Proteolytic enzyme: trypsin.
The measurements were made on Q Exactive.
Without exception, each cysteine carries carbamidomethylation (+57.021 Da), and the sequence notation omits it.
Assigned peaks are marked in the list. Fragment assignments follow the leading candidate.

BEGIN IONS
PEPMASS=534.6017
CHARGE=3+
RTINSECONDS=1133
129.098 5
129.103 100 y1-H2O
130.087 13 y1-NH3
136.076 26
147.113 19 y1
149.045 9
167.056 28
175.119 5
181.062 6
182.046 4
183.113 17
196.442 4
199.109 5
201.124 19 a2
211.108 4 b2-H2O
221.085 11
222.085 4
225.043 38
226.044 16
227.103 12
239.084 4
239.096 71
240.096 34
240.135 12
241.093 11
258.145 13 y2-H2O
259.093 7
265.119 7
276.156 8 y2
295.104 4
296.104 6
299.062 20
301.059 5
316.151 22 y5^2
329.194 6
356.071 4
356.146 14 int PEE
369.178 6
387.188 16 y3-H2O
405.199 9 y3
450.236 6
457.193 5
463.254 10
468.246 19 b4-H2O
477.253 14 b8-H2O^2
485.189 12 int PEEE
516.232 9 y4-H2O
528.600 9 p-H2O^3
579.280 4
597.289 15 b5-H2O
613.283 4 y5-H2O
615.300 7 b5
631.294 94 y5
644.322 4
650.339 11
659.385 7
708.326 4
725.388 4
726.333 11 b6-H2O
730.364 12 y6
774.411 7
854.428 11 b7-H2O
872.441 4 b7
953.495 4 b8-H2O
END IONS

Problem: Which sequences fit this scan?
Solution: EVKEEEKVPEEEK (confidence 99%)

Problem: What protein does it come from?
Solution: Histone deacetylase 1 (HDAC1, A0A671WHX6), residues 465 to 477.

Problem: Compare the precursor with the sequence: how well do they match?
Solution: Theoretical m/z = 534.6017, thus error = 0.0 ppm.

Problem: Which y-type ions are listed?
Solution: y1, y2, y3, y5 and y6.

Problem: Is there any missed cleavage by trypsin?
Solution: The missed-cleavage count is 2, with no cut after K3 and K7.